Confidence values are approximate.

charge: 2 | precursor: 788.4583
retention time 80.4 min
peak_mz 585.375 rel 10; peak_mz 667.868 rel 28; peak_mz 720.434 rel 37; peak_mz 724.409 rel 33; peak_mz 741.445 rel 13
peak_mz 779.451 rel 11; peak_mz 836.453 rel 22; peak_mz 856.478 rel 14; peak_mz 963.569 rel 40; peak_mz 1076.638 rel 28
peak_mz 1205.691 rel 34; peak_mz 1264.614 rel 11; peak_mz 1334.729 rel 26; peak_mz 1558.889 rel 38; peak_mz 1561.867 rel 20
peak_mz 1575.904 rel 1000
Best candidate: KIEEIKDFLLTAR (0.99)
Chemical formula: C72H122N18O21; Theoretical neutral mass: 1574.9032 Da; Mass error: -0.7 ppm; Share of listed intensity explained: 93%; Bonds covered: 7 of 12; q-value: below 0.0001; Protein's organism: Homo sapiens; Neutral mass: 1574.902 Da; Order not shown by the fragments: F8-R13
Marked peaks: 720.43 = y6+, 963.57 = y8+, 1076.64 = y9+, 1205.69 = y10+, 1334.73 = y11+, 667.87 = y11++, 724.41 = y12++, 741.45 = b6+, 856.48 = b7+, 779.45 = precursor-H2O++, 1575.90 = precursor+

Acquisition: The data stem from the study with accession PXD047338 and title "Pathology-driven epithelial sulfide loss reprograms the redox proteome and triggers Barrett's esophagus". The sample comes from Homo sapiens. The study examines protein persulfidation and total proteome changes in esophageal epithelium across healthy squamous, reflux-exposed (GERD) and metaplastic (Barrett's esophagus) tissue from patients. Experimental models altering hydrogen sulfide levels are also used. Experimental condition: material: esophageal biopsy. Proteolytic enzyme: trypsin. These spectra were measured on timsTOF Pro 2.